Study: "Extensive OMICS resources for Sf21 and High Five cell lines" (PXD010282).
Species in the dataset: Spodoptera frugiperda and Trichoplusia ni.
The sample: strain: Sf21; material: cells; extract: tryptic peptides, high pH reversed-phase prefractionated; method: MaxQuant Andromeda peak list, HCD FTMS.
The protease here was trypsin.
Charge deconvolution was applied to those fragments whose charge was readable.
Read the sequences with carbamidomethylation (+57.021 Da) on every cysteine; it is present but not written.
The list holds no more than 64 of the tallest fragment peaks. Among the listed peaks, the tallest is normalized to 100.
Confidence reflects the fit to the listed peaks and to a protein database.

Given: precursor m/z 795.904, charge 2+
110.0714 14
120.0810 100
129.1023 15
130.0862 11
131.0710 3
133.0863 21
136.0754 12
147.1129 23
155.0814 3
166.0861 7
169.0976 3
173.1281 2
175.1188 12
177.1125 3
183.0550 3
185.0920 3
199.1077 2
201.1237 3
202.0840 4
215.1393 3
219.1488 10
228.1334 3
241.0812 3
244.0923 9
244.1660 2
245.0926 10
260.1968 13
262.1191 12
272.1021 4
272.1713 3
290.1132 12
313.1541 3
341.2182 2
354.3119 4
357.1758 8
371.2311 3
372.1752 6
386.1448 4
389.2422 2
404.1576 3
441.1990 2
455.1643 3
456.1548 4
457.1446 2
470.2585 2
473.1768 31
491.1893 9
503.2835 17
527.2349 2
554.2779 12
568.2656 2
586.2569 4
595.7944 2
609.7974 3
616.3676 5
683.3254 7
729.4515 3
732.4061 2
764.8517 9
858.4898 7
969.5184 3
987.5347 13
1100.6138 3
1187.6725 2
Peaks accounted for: imm F = 120.0810 | y1-H2O = 129.1023 | y1-NH3 = 130.0862 | y1 = 147.1129 | int. SL-CO = 173.1281 | int. SL = 201.1237 | int. NS = 202.0840 | int. IN = 228.1334 | int. NE = 244.0923 | y2 = 260.1968 | a2 = 262.1191 | b2-H2O = 272.1021 | b2 = 290.1132 | int. LIN = 341.2182 | int. INE = 357.1758 | y3-H2O = 371.2311 | int. LEE = 372.1752 | b3-H2O = 386.1448 | y3 = 389.2422 | b3 = 404.1576 | int. ELIN = 470.2585 | b4-H2O = 473.1768 | b4 = 491.1893 | y4 = 503.2835 | b5-H2O = 586.2569 | y5 = 616.3676 | y6 = 729.4515 | y7 = 858.4898 | y8-H2O = 969.5184 | y8 = 987.5347 | y9 = 1100.6138
Hits:
1) (fo)-NFNSLEELINEIK - good
PTMs: formylation on the N-terminus; Molecular formula: C70H111N17O25; Bond coverage: 11 of 12; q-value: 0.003; Organism: Spodoptera frugiperda; Precursor neutral mass: 1589.793 Da; Stretches of unproven order: N1-F2